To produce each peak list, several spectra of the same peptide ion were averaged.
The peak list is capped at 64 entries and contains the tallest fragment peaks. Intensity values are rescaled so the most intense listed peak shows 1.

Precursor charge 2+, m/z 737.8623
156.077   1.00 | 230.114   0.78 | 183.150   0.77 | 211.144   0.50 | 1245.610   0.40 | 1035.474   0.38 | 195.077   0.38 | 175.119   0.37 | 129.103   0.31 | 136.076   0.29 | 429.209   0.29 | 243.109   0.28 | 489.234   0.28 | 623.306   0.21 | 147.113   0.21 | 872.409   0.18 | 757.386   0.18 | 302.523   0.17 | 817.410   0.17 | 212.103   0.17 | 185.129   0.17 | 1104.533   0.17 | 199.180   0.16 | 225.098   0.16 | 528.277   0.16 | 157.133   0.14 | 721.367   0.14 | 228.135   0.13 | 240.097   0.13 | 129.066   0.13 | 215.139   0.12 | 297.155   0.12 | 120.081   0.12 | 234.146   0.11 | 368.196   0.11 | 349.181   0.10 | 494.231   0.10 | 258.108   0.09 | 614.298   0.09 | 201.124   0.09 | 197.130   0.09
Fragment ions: y1 (156.077), y2 (243.109), y4 (429.209), y5 (528.277), y7 (757.386), y8 (872.409), y9 (1035.474), y11 (1245.610), y11 2+ (623.306), b2 (230.114), y2-H2O (225.098), y11-H2O 2+ (614.298), b2-H2O (212.103), internal PL-CO (183.150), internal PL (211.144), internal QV (228.135), internal PLYD (489.234), Y immonium (136.076)
Potential peptides:
- TQPLYDTQVSVSH [0.99]
Elemental formula: C64H99N17O23 | Monoisotopic mass: 1473.7100 Da | Bond coverage: 8 of 12 | Protein match: Guanylate kinase (gmk, P60546) | Location: 27-39 | Species: Escherichia coli

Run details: The analysed material came from Escherichia coli. MS2 fragmentation method: HCD.